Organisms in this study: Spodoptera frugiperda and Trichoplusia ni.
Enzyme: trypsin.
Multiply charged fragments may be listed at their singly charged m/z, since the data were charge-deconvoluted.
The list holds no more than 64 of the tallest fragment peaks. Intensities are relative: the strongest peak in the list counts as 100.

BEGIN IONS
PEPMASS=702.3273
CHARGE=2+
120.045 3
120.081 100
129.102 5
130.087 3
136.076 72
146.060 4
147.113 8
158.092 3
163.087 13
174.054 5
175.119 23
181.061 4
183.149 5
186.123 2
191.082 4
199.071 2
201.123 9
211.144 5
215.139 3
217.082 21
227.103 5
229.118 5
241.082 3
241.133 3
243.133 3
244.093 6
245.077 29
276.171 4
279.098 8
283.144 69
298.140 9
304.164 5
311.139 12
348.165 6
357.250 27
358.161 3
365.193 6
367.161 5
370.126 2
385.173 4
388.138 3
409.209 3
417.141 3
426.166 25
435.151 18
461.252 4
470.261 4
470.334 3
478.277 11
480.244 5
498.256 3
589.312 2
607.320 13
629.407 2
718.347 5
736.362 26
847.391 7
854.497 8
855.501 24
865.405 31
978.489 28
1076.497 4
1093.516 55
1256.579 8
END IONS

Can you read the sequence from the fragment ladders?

The precursor has m/z 702.3273 and charge 2+, which gives a neutral mass of 1402.640 Da.

y ions: C-terminus first, starting mass water plus a proton (19.018):
y1 175.119: +156.101 = R
y2 365.193: +190.074 = W(+3.99)
y3 478.277: +113.084 = L/I
y4 607.320: +129.043 = E
y5 736.362: +129.042 = E
y6 865.405: +129.043 = E
y7 978.489: +113.084 = L/I
y8 1093.516: +115.027 = D
y9 1256.579: +163.063 = Y
Spacing between the final y ion and MH+: 147.07 = F

b ladder, read from the N-terminal end, beginning with a proton (1.007):
b2 311.139: +310.132 = a gap that may be F + Y (this step gives no order)
b3 426.166: +115.027 = D

FYDLEEELW(kyn)R matches; calculated mass 1402.640 Da. The ladders do not distinguish L from I.

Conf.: 0.90
Peak assignments: immonium F 120.081, immonium Y 136.076, a2 283.144, y8 1093.516, y6 865.405, y7 978.489, y5 736.362, b3 426.166, y1 175.119, y4 607.320, b2 311.139, y3 478.277, internal DL-CO 201.123, y9 1256.579, internal YD 279.098, y6-H2O 847.391, y2-NH3 348.165, y2 365.193, internal DL 229.118, y5-H2O 718.347, internal LW(kyn) 304.164, y8-NH3 1076.497, y3-NH3 461.252, internal LW(kyn)-CO 276.171, internal LE 243.133, internal EEE 388.138, internal DLE 358.161, internal LE-CO 215.139, y1-NH3 158.092, y4-H2O 589.312, internal EEE-H2O 370.126